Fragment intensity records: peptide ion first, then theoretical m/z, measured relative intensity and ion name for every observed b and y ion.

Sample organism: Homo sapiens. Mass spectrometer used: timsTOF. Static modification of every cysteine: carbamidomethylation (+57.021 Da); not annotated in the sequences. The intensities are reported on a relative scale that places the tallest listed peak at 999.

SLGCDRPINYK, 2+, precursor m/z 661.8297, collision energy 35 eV
310.176 = 94 [y2] | 424.219 = 717 [y3] | 533.202 = 939 [b5] | 537.303 = 734 [y4] | 634.356 = 999 [y5]
689.304 = 393 [b6] | 790.457 = 828 [y6] | 899.440 = 324 [b8] | 905.484 = 307 [y7] | 1013.483 = 444 [b9]
1065.515 = 299 [y8] | 1122.536 = 111 [y9] | 1176.547 = 282 [b10]

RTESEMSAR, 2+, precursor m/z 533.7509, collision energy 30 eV
387.199 = 645 [b3] | 464.229 = 562 [y4] | 603.273 = 801 [b5] | 680.303 = 656 [y6] | 734.314 = 999 [b6]
821.346 = 728 [b7] | 892.383 = 562 [b8] | 910.393 = 458 [y8]

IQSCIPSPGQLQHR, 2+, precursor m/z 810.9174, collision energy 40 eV
329.182 = 603 [b3] | 489.213 = 999 [b4] | 553.320 = 905 [y4] | 602.297 = 114 [b5] | 738.401 = 614 [y6]
835.453 = 406 [y7] | 1019.538 = 812 [y9] | 1132.622 = 302 [y10] | 1379.685 = 239 [y12]

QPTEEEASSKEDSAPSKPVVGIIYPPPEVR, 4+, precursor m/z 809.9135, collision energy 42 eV
274.187 = 101 [y2] | 347.698 = 447 [y6++] | 429.229 = 399 [y7++] | 500.283 = 451 [y4] | 597.336 = 859 [y5]
694.388 = 999 [y6] | 714.294 = 171 [b6] | 718.419 = 285 [y13++] | 857.452 = 333 [y7] | 872.363 = 166 [b8]
970.536 = 153 [y8] | 1075.578 = 210 [y20++] | 1140.641 = 219 [y10]

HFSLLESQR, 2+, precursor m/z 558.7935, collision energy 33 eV
285.135 = 410 [b2] | 390.210 = 340 [y3] | 485.251 = 279 [b4] | 519.252 = 315 [y4] | 632.336 = 475 [y5]
727.377 = 197 [b6] | 745.420 = 233 [y6] | 814.409 = 344 [b7] | 832.452 = 999 [y7] | 979.521 = 413 [y8]